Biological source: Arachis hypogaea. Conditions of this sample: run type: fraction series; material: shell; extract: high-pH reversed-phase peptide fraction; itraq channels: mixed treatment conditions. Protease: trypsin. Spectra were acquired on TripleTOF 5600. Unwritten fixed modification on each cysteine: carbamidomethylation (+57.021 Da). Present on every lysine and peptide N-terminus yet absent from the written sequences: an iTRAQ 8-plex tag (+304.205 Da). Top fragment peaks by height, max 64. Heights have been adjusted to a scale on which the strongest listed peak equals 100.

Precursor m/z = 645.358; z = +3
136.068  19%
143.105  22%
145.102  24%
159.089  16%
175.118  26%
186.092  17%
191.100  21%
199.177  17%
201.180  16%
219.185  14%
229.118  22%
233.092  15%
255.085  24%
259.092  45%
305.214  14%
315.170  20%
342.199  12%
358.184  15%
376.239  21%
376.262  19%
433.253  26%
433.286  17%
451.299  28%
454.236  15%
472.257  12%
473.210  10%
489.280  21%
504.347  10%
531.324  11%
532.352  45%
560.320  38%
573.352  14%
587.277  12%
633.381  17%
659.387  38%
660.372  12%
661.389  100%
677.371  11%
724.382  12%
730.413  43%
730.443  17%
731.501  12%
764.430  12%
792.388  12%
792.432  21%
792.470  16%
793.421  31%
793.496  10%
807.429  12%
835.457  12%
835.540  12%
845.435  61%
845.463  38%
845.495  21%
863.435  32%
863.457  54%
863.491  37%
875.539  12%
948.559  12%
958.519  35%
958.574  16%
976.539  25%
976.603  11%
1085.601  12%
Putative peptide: AGVEMAIIDAVANSIR (prob. 99%)
Matched intensity: 41%
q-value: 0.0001
Order not shown by the fragments: A1-E4, N13-I15
Marked peaks: b4 (661.389); y8 (845.435); b6 (863.457); y7 (730.413); b6-18 (845.463); y5 (560.320); y6 (659.387); y9 (958.519); y1 (175.118); b7 (976.539); b5 (792.432); y4 (489.280); a4 (633.381); cleaved tag (305.214); int IID (342.199); y4-17 (472.257); a5 (764.430); a6 (835.457); a3 (504.347)